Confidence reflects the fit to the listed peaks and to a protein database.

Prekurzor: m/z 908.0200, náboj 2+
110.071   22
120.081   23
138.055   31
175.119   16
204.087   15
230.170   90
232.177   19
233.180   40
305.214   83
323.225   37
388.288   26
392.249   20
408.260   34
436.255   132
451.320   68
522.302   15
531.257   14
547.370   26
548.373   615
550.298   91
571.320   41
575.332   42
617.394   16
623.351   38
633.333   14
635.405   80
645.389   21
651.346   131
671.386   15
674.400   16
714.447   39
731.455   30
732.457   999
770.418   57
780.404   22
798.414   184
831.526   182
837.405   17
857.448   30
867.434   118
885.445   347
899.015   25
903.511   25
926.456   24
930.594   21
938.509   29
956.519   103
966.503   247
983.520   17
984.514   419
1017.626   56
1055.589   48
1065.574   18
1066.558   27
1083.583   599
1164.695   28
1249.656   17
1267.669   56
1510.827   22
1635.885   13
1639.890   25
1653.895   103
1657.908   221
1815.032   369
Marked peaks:
ion	m/z
immonium F	120.081
cleaved tag	305.214
a(1)	408.260
b(1)	436.255
y(1)	451.320
a(2)	522.302
y(2)	548.373
b(2)	550.298
y(3)-H2O	617.394
a(3)	623.351
b(3)-H2O	633.333
y(3)	635.405
b(3)	651.346
y(4)-H2O	714.447
y(4)	732.457
a(4)	770.418
b(4)-H2O	780.404
b(4)	798.414
y(5)	831.526
a(5)	857.448
b(5)-H2O	867.434
b(5)	885.445
precursor-H2O²⁺	899.015
y(6)	930.594
a(6)	956.519
b(6)-H2O	966.503
b(6)	984.514
y(7)	1017.626
a(7)	1055.589
b(7)-H2O	1065.574
b(7)-NH3	1066.558
b(7)	1083.583
y(8)	1164.695
b(9)-H2O	1249.656
b(9)	1267.669
precursor	1815.032
Best match: [TMTpro]-MNTFSVVPSPK[TMTpro] (almost certain)
Elemental formula: C70[13C]14H137N15[15N]4O22S
Mass error: -0.2 ppm
Cleavages seen: 10 of 10
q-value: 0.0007
Precursor neutral mass: 1814.025 Da

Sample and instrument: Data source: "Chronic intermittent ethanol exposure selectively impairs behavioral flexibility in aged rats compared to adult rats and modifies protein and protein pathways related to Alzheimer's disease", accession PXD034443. Biological source: Rattus norvegicus. Conditions of this sample: material: hippocampus; time: aged (70 weeks old at start); tmt mix: ethanol gavage and water gavage rats; fraction: 18. Proteolysis was carried out with trypsin. Tandem mass spectra were obtained on Q Exactive HF.